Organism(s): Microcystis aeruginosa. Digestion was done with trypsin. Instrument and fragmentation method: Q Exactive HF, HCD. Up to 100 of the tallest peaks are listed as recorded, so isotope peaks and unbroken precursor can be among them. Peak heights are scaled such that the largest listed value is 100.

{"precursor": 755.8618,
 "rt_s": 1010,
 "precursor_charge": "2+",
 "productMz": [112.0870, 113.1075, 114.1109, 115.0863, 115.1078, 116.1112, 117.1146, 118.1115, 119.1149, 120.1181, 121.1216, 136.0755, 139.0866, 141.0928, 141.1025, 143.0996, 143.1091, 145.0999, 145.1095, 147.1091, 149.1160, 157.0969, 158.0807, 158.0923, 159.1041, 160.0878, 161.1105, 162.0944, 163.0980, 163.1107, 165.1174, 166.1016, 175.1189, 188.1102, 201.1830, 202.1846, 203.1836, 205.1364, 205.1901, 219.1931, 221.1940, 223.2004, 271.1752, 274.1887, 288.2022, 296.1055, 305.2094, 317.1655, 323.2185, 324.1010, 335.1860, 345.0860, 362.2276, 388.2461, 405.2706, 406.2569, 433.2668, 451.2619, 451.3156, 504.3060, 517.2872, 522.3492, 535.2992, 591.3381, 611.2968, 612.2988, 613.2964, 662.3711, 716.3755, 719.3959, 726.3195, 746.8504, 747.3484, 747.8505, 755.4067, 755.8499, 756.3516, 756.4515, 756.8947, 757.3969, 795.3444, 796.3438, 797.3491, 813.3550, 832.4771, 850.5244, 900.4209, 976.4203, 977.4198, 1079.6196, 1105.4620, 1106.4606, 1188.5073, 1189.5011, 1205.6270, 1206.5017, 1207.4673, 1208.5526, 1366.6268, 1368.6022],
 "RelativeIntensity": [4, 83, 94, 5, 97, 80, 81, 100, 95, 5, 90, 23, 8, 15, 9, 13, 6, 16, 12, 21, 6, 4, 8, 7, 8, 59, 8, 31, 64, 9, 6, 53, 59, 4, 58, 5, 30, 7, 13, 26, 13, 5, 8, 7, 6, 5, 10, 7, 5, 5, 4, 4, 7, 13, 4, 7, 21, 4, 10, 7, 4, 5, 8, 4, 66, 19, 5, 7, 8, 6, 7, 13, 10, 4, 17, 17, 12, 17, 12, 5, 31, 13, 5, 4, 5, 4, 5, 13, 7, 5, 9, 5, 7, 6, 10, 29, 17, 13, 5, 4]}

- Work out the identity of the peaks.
  118.1115 reporter ion, 115.1078 reporter ion, 119.1149 reporter ion, 114.1109 reporter ion, 121.1216 reporter ion, 113.1075 reporter ion, 117.1146 reporter ion, 116.1112 reporter ion, 611.2968 y4, 175.1189 y1, 795.3444 y6-H2O, 136.0755 Y immonium, 612.2988 y4 M+1, 976.4203 y7, 796.3438 y6-H2O M+1, 746.8504 precursor-H2O^2, 305.2094 whole tag, 747.3484 precursor-H2O^2 M+1, 1105.4620 y8, 271.1752 y2-NH3, 535.2992 b2, 726.3195 y5, 406.2569 b1, 977.4198 y7 M+1, 158.0923 y1-NH3, 288.2022 y2, 797.3491 y6-H2O M+2, 900.4209 b5, 613.2964 y4 M+2, 1106.4606 y8 M+1, 120.1181 reporter ion, 813.3550 y6, 517.2872 b2-H2O, 112.0870 R-NH3 immonium, 451.2619 y3, 747.8505 precursor-H2O^2 M+2

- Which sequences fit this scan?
  [+304.2054]-TEYSDC[+57.0215]YIR 99%

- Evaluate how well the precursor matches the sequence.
  Error in ppm: +0.9 (calculated m/z 755.8611).

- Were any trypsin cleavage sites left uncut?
  None present.

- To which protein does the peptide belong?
  Ribulose bisphosphate carboxylase small subunit (rbcS, B0JVL6), residues 78 to 86.

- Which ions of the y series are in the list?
  y1, y2, y3, y4, y5, y6, y7 and y8.